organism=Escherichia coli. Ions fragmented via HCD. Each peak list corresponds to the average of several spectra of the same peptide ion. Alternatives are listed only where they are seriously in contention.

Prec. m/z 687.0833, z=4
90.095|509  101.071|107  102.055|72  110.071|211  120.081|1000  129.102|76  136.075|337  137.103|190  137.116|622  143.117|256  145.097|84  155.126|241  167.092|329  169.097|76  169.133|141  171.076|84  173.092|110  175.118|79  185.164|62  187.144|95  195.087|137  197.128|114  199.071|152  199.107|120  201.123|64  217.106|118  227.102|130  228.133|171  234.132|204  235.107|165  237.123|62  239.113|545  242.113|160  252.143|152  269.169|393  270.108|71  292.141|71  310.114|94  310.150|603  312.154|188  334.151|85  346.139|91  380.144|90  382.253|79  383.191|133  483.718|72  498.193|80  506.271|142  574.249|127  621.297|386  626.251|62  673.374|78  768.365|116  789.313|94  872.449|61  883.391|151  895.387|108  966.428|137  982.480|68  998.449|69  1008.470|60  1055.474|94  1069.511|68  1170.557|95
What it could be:
#1 THAPVDFDTAVASTITSH[+57.0215]D[+57.0215]AGYINK: 75%
#2 THAPVDFDTAVASTITSH[+57.0215]DAGYINK[+57.0215]: 15%
These differ only in where the modification sits.
Protein: Formate acetyltransferase 1 (pflB, P09373)
Interpreted peaks (top candidate):
imm H 110.071
imm F 120.081
y(1)-H2O 129.102
imm Y 136.075
b(2) 239.113
b(3)-H2O 292.141
b(3) 310.150
PVD internal 312.154
APVD internal 383.191
b(9)-H2O++ 483.718
b(5) 506.271
PVDFD internal 574.249
b(6) 621.297
b(7) 768.365
b(8) 883.391
b(9)-H2O 966.428
b(10) 1055.474